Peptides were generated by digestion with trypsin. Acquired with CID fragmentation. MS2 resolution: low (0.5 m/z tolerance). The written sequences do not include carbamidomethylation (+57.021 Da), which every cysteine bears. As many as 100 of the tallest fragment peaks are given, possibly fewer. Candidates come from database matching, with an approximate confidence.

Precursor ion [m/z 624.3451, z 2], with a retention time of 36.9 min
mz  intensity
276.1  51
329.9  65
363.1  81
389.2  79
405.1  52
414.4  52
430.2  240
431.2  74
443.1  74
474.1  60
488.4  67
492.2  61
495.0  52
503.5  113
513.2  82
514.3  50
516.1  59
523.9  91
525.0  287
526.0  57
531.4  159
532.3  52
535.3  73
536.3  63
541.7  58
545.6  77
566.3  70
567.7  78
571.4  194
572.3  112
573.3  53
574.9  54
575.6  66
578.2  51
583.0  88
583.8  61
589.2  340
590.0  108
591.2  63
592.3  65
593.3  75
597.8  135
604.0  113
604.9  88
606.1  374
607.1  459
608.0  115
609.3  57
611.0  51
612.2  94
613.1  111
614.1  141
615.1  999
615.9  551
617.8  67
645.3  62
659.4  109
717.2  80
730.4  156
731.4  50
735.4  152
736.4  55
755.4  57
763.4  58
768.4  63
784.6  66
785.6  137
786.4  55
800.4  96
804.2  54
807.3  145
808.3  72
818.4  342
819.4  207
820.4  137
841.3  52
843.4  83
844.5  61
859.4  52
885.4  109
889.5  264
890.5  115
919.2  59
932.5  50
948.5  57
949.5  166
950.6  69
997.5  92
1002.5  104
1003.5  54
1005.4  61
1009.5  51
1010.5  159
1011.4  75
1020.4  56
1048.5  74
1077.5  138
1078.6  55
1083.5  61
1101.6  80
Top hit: TGSIATQTVELK
Match confidence: 99%
Modified residues: none
Chemical formula: C53H94N14O20
Precursor mass error: -1.0 ppm
Explained intensity: 31%
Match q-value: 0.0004
Precursor neutral mass: 1246.676 Da
Order taken from the database: T1-S3, T8-V9, E10-L11
Peak labels: y3+ = 389.2, y5+ = 589.2, y6+ = 717.2, y7+ = 818.4, y8+ = 889.5, y9+ = 1002.5, b5+ = 430.2, b7+ = 659.4, b9+ = 859.4, b11+ = 1101.6, y7-H2O+ = 800.4, b6-H2O+ = 513.2, b9-H2O+ = 841.3, b11-H2O+ = 1083.5, p-H2O++ = 615.1, b5+ iso1 = 431.2, y5+ iso1 = 590.0, y7+ iso1 = 819.4, y8+ iso1 = 890.5, y9+ iso1 = 1003.5